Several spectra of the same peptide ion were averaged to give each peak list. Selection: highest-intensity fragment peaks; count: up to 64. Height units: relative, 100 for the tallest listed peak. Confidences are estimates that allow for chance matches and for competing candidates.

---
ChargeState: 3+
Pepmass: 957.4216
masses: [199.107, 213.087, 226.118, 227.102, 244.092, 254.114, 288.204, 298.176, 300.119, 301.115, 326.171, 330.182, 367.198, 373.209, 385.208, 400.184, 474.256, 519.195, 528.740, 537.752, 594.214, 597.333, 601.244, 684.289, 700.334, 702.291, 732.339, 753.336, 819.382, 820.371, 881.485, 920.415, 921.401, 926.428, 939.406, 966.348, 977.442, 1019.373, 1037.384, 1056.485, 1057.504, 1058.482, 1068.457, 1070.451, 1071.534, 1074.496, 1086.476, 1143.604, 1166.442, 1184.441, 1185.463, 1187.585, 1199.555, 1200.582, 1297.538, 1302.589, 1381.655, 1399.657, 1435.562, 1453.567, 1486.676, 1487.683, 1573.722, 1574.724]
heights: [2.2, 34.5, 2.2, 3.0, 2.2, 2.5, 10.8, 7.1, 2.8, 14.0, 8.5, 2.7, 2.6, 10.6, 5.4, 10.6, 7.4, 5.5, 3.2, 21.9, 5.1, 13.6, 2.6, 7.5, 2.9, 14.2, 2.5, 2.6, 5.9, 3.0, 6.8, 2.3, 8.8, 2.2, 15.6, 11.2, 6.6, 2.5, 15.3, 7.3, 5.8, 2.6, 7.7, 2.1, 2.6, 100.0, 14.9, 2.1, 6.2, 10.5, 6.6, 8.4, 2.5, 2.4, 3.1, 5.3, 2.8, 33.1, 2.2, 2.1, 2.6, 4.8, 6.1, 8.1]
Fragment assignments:
y3 373.21
y4 474.26
y6 732.34
y7 819.38
y8 920.42
y9 977.44
y10 1074.50
y10 2+ 537.75
y11 1187.59
y12 1302.59
y13 1399.66
y13 2+ 700.33
y14 1486.68
y15 1573.72
b5 594.21
b9 966.35
b10 1037.38
b11 1184.44
b12 1297.54
y10-H2O 1056.49
y10-H2O 2+ 528.74
y13-H2O 1381.66
b3-H3PO4 254.11
b4-H3PO4 367.20
b8-H3PO4 753.34
b10-H3PO4 939.41
b10-H2O 1019.37
b11-H3PO4 1086.48
b11-H2O 1166.44
b12-H3PO4 1199.56
b14-H2O 1453.57
internal TP 199.11
internal PD 213.09
internal PE 227.10
internal GAD 244.09
internal PSL 298.18
internal SPD 300.12
internal PDI 326.17
internal ISSP 385.21
internal PGTSEE 601.24
y10-H2O iso1 1057.50
b11 iso1 1185.46
y15 iso1 1574.72
Best hit: S(ph)PSLEEGADAFISSPDIPGTSEETPEK [medium, 80%]; SPS(ph)LEEGADAFISSPDIPGTSEETPEK [very low, 20%]
These differ only in where the modification sits.
Protein: Large neutral amino acids transporter small subunit 3 (Slc43a1, Q8BSM7)
Location: 265-291

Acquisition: The sample under study is from Mus musculus. Fragmentation by HCD.